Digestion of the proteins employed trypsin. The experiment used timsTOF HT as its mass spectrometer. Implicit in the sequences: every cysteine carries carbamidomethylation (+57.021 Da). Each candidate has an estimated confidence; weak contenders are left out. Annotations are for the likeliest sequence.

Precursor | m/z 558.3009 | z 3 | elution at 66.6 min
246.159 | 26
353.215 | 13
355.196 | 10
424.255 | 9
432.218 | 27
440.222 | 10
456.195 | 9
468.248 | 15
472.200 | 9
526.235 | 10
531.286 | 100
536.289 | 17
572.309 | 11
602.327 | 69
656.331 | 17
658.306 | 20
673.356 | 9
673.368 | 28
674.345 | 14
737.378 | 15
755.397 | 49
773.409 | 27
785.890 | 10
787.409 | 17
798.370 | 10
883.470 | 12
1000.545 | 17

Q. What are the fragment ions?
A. 246.159 (y2), 432.218 (y4), 531.286 (y5), 602.327 (y6), 673.368 (y7), 787.409 (y8), 674.345 (b7), 773.409 (b8), 1000.545 (b10), 883.470 (y9-NH3), 468.248 (b5-H2O), 656.331 (b7-H2O), 755.397 (b8-H2O)

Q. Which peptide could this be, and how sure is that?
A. LAAETTSVLNAAVADAR
Assignment confidence: 99%
Other candidates: none

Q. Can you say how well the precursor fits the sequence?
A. With a calculated m/z of 558.3003, the error comes to +1.0 ppm.

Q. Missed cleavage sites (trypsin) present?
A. No.